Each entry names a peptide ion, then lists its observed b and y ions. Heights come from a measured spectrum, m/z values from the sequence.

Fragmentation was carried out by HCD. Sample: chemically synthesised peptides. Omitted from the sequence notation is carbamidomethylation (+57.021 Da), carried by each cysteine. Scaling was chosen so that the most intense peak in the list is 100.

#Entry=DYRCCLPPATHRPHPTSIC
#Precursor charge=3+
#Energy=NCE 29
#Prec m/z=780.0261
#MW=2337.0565
179.048,99.4 (y1+)
292.133,12.0 (y2+)
434.676,6.2 (b6++)
577.265,25.4 (y5+)
735.867,18.8 (y13++)
764.351,22.4 (b12++)
811.377,11.0 (y7+)
868.344,28.1 (b6+)
881.407,100.0 (b14++)
1023.973,14.0 (b17++)
1080.515,17.3 (b18++)
1373.674,6.2 (y12+)

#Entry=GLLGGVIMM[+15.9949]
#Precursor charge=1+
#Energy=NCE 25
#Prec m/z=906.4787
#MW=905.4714
166.053,15.1 (y1+)
171.113,0.4 (b2+)
284.197,3.2 (b3+)
297.094,36.7 (y2+)
341.218,2.7 (b4+)
398.240,9.1 (b5+)
410.178,51.0 (y3+)
497.308,100.0 (b6+)
509.246,7.6 (y4+)
566.268,8.7 (y5+)
610.392,74.0 (b7+)
623.289,23.3 (y6+)
736.373,21.7 (y7+)
741.433,35.0 (b8+)
849.457,0.7 (y8+)

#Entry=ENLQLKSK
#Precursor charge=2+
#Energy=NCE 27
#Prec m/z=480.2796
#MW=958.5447
147.113,34.0 (y1+)
234.145,79.1 (y2+)
244.093,71.6 (b2+)
302.195,4.5 (y5++)
357.177,19.3 (b3+)
358.737,25.6 (y6++)
362.240,60.3 (y3+)
415.758,40.0 (y7++)
475.324,100.0 (y4+)
485.235,9.9 (b4+)
598.320,7.2 (b5+)
603.382,93.1 (y5+)
716.466,89.6 (y6+)
726.414,3.0 (b6+)
813.446,24.5 (b7+)
830.509,11.9 (y7+)

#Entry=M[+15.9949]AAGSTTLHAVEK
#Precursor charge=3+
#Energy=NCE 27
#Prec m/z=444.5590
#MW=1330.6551
147.113,32.2 (y1+)
219.080,52.2 (b2+)
276.155,16.7 (y2+)
290.117,20.8 (b3+)
292.164,36.1 (y5++)
347.138,2.2 (b4+)
348.706,13.0 (y6++)
375.224,13.1 (y3+)
399.229,24.0 (y7++)
434.170,1.3 (b5+)
443.708,3.6 (b9++)
446.261,41.7 (y4+)
449.753,36.9 (y8++)
479.227,4.1 (b10++)
493.269,31.3 (y9++)
521.780,88.2 (y10++)
528.761,2.4 (b11++)
535.218,1.6 (b6+)
557.299,100.0 (y11++)
583.320,64.6 (y5+)
592.817,26.9 (y12++)
636.266,1.1 (b7+)
696.404,25.9 (y6+)
749.350,2.2 (b8+)
797.452,23.4 (y7+)
898.499,10.4 (y8+)
985.531,4.7 (y9+)
1042.553,7.7 (y10+)

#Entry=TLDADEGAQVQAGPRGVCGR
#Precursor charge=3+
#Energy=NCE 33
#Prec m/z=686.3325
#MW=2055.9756
175.119,4.7 (y1+)
215.139,28.4 (b2+)
330.166,16.9 (b3+)
401.203,8.3 (b4+)
401.211,8.3 (y7++)
529.270,4.4 (y10++)
578.804,5.5 (y11++)
642.833,12.1 (y12++)
678.352,8.8 (y13++)
706.862,58.9 (y14++)
771.384,36.9 (y15++)
828.897,38.9 (y16++)
864.416,32.7 (y17++)
913.429,8.0 (b18++)
921.929,100.0 (y18++)

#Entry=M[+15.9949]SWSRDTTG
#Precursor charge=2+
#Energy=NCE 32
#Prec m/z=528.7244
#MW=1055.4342
177.087,34.3 (y2+)
235.075,40.2 (b2+)
332.647,1.1 (b5++)
390.161,4.8 (b6++)
421.154,12.1 (b3+)
440.685,8.1 (b7++)
549.263,15.2 (y5+)
636.295,94.4 (y6+)
664.287,1.7 (b5+)
779.314,7.9 (b6+)
822.374,100.0 (y7+)
880.362,19.9 (b7+)
909.406,51.3 (y8+)

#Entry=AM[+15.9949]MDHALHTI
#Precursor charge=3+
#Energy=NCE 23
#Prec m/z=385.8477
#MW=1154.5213
132.102,30.6 (y1+)
219.080,21.7 (b2+)
233.150,37.4 (y2+)
301.607,12.2 (b5++)
346.198,11.0 (y6++)
370.208,9.0 (y3+)
462.197,24.8 (b8++)
469.232,100.0 (y8++)
483.293,13.3 (y4+)
512.721,17.2 (b9++)
542.749,83.9 (y9++)
554.330,17.6 (y5+)
786.327,11.0 (b7+)